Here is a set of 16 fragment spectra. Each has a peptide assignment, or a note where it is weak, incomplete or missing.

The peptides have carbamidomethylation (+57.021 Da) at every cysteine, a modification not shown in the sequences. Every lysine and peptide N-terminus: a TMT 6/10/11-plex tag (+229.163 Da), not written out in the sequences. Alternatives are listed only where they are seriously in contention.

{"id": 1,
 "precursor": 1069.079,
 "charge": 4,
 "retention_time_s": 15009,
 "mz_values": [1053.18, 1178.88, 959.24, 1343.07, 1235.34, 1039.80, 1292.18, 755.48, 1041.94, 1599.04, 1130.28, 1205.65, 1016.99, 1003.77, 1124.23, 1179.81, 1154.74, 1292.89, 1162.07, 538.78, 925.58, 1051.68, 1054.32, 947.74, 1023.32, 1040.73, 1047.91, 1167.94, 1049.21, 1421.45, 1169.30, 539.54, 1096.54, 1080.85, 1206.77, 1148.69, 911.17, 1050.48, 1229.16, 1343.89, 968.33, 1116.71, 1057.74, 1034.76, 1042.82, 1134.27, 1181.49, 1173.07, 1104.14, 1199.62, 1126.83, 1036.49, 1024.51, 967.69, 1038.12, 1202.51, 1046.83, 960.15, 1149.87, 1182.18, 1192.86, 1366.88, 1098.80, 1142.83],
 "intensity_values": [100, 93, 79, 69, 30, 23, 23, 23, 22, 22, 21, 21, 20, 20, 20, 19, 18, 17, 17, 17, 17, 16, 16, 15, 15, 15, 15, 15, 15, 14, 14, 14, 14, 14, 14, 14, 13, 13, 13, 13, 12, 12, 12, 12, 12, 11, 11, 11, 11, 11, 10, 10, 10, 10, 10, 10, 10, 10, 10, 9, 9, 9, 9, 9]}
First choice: VAGAGAVGLGGDYDGVTN[+0.9840]LPVGLEDVSKYPDLIAELLR
Reliability: favoured, 70%
Other contenders: VAGAGAVGLGGDYDGVTNLPVGLEDVSKYPDLIAELLR as its M+1 isotope (outside chance, 5%)
Either deamidation, or the instrument picked a heavier isotope.
Fragment assignments (first sequence): b7+ = 755.48, b9+ or y8-NH3+ = 925.58, b19++ = 959.24, y9+ or b11+ = 1039.80, b21++ = 1057.74, y17++ = 1080.85, y18++ = 1130.28, b23++ = 1142.83, b12+ = 1154.74, y19++ = 1178.88, y20++ = 1235.34, y21++ = 1292.89, y22++ = 1343.07, y24++ = 1421.45

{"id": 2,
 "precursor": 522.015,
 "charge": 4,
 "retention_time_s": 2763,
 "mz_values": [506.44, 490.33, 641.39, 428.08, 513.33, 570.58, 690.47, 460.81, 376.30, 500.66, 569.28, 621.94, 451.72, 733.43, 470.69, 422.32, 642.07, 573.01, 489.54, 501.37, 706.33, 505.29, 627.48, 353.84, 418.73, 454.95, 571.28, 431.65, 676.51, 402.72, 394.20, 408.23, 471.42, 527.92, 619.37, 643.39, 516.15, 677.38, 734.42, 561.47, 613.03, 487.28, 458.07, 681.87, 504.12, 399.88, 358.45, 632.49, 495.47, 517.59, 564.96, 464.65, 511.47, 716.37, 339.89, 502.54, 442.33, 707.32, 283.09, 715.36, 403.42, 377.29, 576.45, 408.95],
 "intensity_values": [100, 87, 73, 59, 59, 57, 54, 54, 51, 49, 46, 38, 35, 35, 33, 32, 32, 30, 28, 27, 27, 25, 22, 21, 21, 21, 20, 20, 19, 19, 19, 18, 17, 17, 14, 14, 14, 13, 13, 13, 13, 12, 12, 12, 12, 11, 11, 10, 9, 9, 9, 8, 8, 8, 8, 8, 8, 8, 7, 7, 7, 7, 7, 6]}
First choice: TTHHHWDHAGGNEK
Reliability: secure, 99%
Fragment assignments: b4++ = 353.84, y1+ = 376.30, y1+ isotope = 377.29, b5++ = 422.32, y10+++ = 460.81, y7++ = 471.42, y2-H2O+ = 487.28, y2+ = 505.29, b3+ = 569.28, b7++ = 573.01, y3+ = 619.37, y9++ = 621.94, b8++ = 641.39, y10++ = 690.47, b4+ = 706.33, b4+ isotope = 707.32, y5-H2O+ = 715.36, y5-NH3+ = 716.37, y5+ = 733.43, y5+ isotope = 734.42

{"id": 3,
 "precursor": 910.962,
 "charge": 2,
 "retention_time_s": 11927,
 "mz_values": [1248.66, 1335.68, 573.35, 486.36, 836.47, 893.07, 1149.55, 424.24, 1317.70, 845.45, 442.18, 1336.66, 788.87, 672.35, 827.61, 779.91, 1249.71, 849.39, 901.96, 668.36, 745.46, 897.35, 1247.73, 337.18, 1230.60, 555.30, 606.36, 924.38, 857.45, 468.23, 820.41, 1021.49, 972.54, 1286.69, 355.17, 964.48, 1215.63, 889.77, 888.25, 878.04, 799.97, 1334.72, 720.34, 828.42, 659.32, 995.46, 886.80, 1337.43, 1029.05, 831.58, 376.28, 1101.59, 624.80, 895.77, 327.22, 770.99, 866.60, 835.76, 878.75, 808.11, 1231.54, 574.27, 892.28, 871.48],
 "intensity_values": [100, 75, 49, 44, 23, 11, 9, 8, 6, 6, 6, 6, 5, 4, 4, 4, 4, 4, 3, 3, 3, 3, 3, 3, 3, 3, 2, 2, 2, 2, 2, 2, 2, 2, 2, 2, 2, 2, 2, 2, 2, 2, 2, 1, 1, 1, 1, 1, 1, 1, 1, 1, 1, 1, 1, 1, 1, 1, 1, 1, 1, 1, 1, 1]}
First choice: ASFANEDGQVSPGSLL
Reliability: secure, 99%
Fragment assignments: y5-H2O+ = 468.23, y5+ = 486.36, y6-H2O+ = 555.30, y6+ = 573.35, y6+ isotope = 574.27, b4+ = 606.36, y7+ = 672.35, b6+ = 849.39, y9+ = 857.45, parent-H2O++ = 901.96, y10+ = 972.54, b8+ = 1021.49, b9+ = 1149.55, b10-H2O+ = 1230.60, b10+ = 1248.66, b10+ isotope = 1249.71, b11-H2O+ = 1317.70, b11+ = 1335.68, b11+ isotope = 1336.66

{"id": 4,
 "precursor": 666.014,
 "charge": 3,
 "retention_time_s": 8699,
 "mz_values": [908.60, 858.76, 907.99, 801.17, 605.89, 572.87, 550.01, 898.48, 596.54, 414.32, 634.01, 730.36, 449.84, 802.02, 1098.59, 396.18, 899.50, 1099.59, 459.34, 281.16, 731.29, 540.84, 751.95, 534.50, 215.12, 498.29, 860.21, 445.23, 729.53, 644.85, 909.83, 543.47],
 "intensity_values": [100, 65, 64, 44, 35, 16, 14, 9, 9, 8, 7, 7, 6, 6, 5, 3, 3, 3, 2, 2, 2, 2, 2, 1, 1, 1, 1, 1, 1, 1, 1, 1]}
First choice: LGQSDPAPLQHQVDVY
Reliability: probable, 90%
Fragment assignments: y2+ = 281.16, y3+ = 396.18, b6++ = 414.32, b7++ = 449.84, y9-H2O++ = 540.84, y9++ = 550.01, y11++ = 634.01, b5+ = 730.36, b5+ isotope = 731.29, b13++ = 801.17, b14++ = 858.76, b7+ = 898.48, b7+ isotope = 899.50, b15++ = 907.99, y9+ = 1098.59, y9+ isotope = 1099.59

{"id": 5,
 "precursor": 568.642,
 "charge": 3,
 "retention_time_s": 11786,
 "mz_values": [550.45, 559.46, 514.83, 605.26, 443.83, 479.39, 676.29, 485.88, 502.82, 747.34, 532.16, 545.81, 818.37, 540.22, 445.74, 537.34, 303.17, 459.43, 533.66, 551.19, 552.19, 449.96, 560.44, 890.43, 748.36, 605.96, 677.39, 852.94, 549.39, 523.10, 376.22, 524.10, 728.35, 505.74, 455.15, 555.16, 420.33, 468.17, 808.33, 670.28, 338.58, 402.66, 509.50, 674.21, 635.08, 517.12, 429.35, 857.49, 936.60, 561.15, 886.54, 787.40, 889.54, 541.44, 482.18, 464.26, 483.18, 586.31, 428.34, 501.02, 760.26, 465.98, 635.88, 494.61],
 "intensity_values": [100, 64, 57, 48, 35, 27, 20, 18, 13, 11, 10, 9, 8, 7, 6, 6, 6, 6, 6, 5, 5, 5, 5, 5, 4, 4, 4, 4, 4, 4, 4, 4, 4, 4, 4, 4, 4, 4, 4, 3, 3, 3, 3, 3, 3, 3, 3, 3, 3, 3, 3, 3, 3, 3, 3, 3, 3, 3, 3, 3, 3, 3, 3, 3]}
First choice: SLEDIVAAAPEGFR
Reliability: secure, 99%
Fragment assignments: b6++ = 443.83, b7++ = 479.39, b8++ = 514.83, b9++ = 550.45, b3+ = 559.46, b3+ isotope = 560.44, y5+ = 605.26, y6+ = 676.29, y6+ isotope = 677.39, y7+ = 747.34, y7+ isotope = 748.36, b5+ = 787.40, y8+ = 818.37, b6+ = 886.54

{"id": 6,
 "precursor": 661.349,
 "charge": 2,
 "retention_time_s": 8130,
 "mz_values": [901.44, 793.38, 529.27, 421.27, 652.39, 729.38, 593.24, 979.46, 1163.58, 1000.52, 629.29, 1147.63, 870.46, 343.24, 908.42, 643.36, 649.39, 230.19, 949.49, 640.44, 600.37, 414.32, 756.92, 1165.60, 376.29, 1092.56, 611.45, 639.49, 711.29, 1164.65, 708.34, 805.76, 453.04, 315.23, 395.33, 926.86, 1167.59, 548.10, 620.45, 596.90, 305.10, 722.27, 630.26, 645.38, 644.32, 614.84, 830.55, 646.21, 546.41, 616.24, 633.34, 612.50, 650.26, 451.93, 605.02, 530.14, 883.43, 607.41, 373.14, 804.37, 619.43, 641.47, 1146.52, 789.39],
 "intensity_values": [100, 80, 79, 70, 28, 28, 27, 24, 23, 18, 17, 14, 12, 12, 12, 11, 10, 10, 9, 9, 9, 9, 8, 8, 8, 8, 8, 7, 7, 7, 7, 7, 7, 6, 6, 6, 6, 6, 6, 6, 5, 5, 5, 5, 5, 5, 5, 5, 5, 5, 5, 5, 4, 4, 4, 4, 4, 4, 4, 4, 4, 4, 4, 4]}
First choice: LADAEGDVFR
Reliability: secure, 99%
Fragment assignments: y2-NH3+ = 305.10, a1+ = 315.23, b1+ = 343.24, b2+ = 414.32, y3+ = 421.27, b3+ = 529.27, b3+ isotope = 530.14, y5+ = 593.24, b4+ = 600.37, parent-H2O++ = 652.39, y6+ = 722.27, b5+ = 729.38, y7+ = 793.38, b7-H2O+ = 883.43, b7+ = 901.44, y8+ = 908.42, y9+ = 979.46, b8+ = 1000.52, b9+ = 1147.63

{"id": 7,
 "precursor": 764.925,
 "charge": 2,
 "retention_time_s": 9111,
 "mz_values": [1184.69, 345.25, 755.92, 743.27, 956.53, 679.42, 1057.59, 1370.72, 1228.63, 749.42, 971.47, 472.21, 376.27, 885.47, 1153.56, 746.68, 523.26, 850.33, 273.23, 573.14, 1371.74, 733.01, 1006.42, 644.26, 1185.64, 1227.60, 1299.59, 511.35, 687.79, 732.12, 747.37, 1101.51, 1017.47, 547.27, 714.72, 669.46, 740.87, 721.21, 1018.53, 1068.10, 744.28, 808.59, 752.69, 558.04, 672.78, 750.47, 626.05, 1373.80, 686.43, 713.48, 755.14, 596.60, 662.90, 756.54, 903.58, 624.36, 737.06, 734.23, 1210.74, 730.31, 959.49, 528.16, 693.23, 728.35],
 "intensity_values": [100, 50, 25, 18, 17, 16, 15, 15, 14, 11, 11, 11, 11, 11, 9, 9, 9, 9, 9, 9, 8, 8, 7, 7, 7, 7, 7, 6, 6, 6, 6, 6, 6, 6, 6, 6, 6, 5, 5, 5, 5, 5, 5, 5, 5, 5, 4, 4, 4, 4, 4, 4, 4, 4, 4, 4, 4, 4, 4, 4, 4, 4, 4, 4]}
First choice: N[+0.9840]GGVYEGVFK
Reliability: probable, 90%
Fragment assignments: b1+ = 345.25, y1+ = 376.27, y2+ = 523.26, y4+ = 679.42, b5+ = 721.21, parent-H2O++ = 755.92, y5+ = 808.59, b6+ = 850.33, y6+ = 971.47, b8+ = 1006.42, b9+ = 1153.56, y9+ = 1184.69, y9+ isotope = 1185.64

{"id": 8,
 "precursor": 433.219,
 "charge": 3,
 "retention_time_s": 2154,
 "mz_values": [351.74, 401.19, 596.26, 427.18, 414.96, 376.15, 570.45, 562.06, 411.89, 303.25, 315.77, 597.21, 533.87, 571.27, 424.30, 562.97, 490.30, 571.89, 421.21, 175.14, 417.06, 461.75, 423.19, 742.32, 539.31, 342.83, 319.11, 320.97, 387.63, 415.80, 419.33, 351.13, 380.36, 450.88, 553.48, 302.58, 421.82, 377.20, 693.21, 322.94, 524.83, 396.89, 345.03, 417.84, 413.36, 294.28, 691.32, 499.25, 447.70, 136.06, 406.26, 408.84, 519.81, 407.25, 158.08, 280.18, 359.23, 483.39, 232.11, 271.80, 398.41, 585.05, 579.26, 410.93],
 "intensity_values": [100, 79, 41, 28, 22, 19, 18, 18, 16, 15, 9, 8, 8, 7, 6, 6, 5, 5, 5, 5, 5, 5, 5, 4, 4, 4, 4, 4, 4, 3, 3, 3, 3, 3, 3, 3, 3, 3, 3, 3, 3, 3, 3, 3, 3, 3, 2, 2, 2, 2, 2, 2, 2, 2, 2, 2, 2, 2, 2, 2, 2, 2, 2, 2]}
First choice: RGGSDGYGSGR
Reliability: secure, 99%
Fragment assignments: immonium Y = 136.06, y1+ = 175.14, y3+ = 319.11, b5++ = 351.74, y4+ = 376.15, y4+ isotope = 377.20, parent-H2O+++ = 427.18, b9++ = 533.87, y5+ = 539.31, b10++ = 562.06, b4-NH3+ = 570.45, b4-NH3+ isotope = 571.27, y6+ = 596.26, y6+ isotope = 597.21

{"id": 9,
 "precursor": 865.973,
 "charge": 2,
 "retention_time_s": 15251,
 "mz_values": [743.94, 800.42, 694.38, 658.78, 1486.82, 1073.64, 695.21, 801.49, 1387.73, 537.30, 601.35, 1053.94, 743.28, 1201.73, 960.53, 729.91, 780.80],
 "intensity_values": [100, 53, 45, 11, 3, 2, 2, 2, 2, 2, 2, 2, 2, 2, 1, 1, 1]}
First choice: MLLEDELQDAVLL
Reliability: probable, 90%
Fragment assignments: b6+ = 960.53, b7+ = 1073.64, b8+ = 1201.73, b10+ = 1387.73, b11+ = 1486.82

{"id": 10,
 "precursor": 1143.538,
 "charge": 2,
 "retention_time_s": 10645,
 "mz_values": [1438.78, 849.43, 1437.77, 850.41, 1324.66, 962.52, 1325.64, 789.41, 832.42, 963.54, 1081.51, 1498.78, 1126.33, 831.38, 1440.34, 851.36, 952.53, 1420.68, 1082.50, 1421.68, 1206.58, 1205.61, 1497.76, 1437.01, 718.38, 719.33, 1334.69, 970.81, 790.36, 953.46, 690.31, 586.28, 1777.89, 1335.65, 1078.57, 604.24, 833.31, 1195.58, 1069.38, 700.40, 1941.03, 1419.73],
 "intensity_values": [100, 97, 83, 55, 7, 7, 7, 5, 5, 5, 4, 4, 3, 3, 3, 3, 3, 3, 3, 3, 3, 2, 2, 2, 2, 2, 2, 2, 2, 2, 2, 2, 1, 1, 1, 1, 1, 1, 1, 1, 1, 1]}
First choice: SGNSDVYENEIPGGQYTNL
Reliability: probable, 90%
Fragment assignments: b5+ = 690.31, b6+ = 789.41, b6+ isotope = 790.36, y8-H2O+ = 831.38, y8-NH3+ = 832.42, y8-NH3+ isotope = 833.31, y8+ = 849.43, y8+ isotope = 850.41, b7+ = 952.53, b7+ isotope = 953.46, y9+ = 962.52, y9+ isotope = 963.54, b8+ = 1081.51, b8+ isotope = 1082.50, b9+ = 1195.58, y11+ = 1205.61, b10+ = 1324.66, b10+ isotope = 1325.64, b11-H2O+ = 1419.73, b11-NH3+ = 1420.68, b11-NH3+ isotope = 1421.68, b11+ = 1437.77, y13+ = 1497.76

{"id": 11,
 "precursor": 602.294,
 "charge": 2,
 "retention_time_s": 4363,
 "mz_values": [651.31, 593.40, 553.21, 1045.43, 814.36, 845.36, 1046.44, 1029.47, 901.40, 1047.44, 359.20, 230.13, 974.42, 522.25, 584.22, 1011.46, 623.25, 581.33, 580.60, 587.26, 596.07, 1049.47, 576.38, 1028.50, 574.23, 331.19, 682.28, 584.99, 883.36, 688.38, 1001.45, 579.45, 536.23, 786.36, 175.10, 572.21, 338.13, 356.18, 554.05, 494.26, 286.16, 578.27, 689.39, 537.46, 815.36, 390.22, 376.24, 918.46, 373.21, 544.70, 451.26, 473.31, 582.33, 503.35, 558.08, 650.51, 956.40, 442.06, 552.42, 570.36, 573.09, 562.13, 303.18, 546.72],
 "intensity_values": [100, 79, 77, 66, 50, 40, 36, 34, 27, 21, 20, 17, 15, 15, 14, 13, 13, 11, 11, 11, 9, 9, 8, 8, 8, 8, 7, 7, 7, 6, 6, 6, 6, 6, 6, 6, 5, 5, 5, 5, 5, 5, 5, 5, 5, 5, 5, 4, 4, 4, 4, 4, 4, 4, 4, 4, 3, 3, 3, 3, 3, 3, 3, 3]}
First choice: EYEYSQR
Reliability: secure, 99%
Fragment assignments: y1+ = 175.10, y2-NH3+ = 286.16, y2+ = 303.18, a1+ = 331.19, b1+ = 359.20, y3-NH3+ = 373.21, y3+ = 390.22, a2+ = 494.26, b2+ = 522.25, y4-NH3+ = 536.23, y4+ = 553.21, y4+ isotope = 554.05, parent-H2O++ = 593.40, a3+ = 623.25, b3+ = 651.31, y5+ = 682.28, a4+ = 786.36, b4+ = 814.36, b4+ isotope = 815.36, y6+ = 845.36, b5-H2O+ = 883.36, b5+ = 901.40, a6+ = 1001.45, b6-H2O+ = 1011.46, b6+ = 1029.47

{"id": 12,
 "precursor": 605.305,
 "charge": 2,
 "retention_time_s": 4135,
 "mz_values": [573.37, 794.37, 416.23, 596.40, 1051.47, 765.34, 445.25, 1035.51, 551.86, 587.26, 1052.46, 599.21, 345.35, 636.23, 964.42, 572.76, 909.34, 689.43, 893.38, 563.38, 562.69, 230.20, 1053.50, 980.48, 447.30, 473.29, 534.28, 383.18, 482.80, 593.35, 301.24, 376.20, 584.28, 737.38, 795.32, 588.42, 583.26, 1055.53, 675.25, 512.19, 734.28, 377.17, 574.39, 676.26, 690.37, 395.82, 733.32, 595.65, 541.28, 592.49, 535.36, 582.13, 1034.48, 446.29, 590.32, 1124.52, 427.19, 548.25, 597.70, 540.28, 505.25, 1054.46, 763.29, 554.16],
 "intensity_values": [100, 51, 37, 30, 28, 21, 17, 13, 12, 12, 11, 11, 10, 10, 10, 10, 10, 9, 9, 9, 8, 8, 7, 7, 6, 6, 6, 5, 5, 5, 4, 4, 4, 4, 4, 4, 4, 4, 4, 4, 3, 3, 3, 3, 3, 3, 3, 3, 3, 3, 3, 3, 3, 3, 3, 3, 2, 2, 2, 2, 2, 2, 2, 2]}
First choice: ADGYEQAAR
Reliability: secure, 99%
Fragment assignments: b1+ = 301.24, b2+ = 416.23, y4-H2O+ = 427.19, y4+ or a3+ = 445.25, b3+ = 473.29, parent-H2O++ = 596.40, b4+ = 636.23, b5+ = 765.34, y7+ = 794.37, y7+ isotope = 795.32, b6+ = 893.38, y8+ = 909.34, b7+ = 964.42, b8+ = 1035.51

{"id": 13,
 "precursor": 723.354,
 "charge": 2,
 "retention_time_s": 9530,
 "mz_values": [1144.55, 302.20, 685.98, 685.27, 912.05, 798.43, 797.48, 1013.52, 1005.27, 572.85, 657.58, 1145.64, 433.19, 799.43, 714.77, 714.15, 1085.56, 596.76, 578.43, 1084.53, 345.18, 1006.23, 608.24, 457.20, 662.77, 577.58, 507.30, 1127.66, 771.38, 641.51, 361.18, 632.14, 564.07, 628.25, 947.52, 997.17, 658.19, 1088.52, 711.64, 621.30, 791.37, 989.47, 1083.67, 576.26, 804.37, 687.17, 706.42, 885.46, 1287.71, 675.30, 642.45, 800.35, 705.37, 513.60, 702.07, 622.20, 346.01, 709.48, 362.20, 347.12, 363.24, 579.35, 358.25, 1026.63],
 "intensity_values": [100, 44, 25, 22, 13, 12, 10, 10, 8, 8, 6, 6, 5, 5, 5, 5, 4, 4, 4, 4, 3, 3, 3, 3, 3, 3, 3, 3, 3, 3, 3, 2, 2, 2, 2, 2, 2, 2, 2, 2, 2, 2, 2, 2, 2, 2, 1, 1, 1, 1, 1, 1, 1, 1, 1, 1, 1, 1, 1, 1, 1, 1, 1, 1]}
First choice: QVGQENQMPW
Reliability: secure, 99%
Fragment assignments: y2+ = 302.20, y3+ = 433.19, b2+ = 457.20, b5+ = 771.38, b6+ = 885.46, b7+ = 1013.52, b8-NH3+ = 1127.66, b8+ = 1144.55, b8+ isotope = 1145.64

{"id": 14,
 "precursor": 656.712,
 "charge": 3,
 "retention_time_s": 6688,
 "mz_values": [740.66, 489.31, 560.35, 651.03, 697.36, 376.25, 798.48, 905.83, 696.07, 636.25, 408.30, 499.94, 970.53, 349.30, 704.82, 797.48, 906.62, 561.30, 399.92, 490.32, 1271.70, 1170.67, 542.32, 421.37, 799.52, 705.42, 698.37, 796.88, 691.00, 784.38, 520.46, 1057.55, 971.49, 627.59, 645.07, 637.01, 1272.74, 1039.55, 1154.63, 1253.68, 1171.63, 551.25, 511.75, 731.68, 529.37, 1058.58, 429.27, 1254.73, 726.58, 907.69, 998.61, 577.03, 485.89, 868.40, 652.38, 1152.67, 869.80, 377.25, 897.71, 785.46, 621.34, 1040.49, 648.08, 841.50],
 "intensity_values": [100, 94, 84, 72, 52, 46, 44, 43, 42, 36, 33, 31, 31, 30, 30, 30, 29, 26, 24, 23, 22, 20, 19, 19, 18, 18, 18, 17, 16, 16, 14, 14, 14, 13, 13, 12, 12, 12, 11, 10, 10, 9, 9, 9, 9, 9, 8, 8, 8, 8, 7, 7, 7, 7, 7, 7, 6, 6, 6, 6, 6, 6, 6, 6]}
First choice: AQINQGESITHALK
Reliability: secure, 99%
Fragment assignments: y4++ = 349.30, y1+ = 376.25, y1+ isotope = 377.25, y5++ = 399.92, b6++ = 421.37, b2+ = 429.27, b7++ = 485.89, y2+ = 489.31, y2+ isotope = 490.32, y7++ = 499.94, b8-H2O++ = 520.46, b8++ = 529.37, b3+ = 542.32, y3+ = 560.35, y3+ isotope = 561.30, b9-H2O++ = 577.03, b10++ = 636.25, y10-H2O++ = 648.08, parent-H2O+++ = 651.03, b11-H2O++ = 696.07, y4+ = 697.36, y4+ isotope = 698.37, b11++ = 704.82, b12++ = 740.66, b5+ = 784.38, b5+ isotope = 785.46, b13++ = 796.88, y5+ = 798.48, y5+ isotope = 799.52, b6+ = 841.50, b7+ = 970.53, b7+ isotope = 971.49, y7+ = 998.61, b8-H2O+ = 1039.55, b8+ = 1057.55, b8+ isotope = 1058.58, b9-H2O+ = 1152.67, b9+ = 1170.67, b9+ isotope = 1171.63, b10-H2O+ = 1253.68, b10-H2O+ isotope = 1254.73, b10+ = 1271.70, b10+ isotope = 1272.74

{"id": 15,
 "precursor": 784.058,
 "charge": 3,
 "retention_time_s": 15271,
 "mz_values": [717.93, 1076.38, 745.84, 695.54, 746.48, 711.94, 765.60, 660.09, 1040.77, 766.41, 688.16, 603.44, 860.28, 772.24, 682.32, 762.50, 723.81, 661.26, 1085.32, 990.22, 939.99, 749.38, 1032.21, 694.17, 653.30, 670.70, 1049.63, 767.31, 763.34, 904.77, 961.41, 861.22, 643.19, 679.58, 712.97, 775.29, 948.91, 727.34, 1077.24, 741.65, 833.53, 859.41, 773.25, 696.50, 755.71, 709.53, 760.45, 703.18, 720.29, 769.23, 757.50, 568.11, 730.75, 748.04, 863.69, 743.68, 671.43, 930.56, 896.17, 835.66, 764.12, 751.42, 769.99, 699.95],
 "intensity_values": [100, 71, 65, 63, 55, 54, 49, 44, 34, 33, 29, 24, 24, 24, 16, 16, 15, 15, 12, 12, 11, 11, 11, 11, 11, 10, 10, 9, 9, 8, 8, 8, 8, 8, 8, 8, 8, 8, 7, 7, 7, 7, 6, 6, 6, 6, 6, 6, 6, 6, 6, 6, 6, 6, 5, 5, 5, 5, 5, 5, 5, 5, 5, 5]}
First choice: LDTSVIFEALATGCTSTTAY
Reliability: probable, 85%
Fragment assignments: y6+ = 643.19, b10++ = 660.09, b11++ = 695.54, b5-H2O+ = 727.34, b12++ = 745.84, b13-H2O++ = 765.60, y8+ = 860.28, y8+ isotope = 861.22, b15++ = 904.77, y9+ = 961.41, y10+ = 1032.21, b18-H2O++ = 1040.77, b18++ = 1049.63, b19++ = 1085.32

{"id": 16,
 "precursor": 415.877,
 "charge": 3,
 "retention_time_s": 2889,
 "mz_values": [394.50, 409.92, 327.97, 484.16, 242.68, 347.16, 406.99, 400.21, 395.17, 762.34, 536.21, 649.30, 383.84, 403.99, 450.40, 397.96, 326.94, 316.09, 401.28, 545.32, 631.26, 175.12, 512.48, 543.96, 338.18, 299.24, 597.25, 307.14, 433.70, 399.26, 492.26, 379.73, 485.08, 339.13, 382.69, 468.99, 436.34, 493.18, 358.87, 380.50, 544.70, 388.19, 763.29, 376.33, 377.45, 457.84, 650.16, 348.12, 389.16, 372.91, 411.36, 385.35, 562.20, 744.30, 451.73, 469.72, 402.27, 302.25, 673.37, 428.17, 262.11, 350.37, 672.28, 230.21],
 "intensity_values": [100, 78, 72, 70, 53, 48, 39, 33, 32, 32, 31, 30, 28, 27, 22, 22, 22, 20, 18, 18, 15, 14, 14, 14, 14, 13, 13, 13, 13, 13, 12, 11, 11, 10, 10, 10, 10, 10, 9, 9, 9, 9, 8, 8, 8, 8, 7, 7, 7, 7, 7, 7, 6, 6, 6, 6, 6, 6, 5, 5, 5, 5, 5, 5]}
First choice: ACTSIHGDR
Reliability: secure, 98%
Fragment assignments: y1+ = 175.12, y4++ = 242.68, y5++ = 299.24, y8+++ or b4-H2O++ = 316.09, y3+ = 347.16, parent-H2O+++ = 409.92, b6++ = 450.40, b7-H2O++ = 469.72, y4+ = 484.16, y4+ isotope = 485.08, b8++ = 536.21, b3+ = 562.20, y5+ = 597.25, b4-H2O+ = 631.26, b4+ = 649.30, b4+ isotope = 650.16, b5+ = 762.34, b5+ isotope = 763.29

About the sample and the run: The biological source of the sample is Rattus norvegicus. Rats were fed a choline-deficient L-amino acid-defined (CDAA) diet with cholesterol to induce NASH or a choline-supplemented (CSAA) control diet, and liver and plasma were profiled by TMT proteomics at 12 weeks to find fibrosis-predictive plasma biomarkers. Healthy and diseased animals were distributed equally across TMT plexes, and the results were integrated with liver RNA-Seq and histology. Conditions of this sample: strain: Han Wistar (RjHan:WI); time: 12 weeks on diet; diet: CDAA and CSAA animals mixed in one TMT plex. The peptides come from proteins digested with trypsin. Instrument: Orbitrap Fusion Lumos; fragmentation: CID. MS2 resolution: low (0.5 m/z tolerance).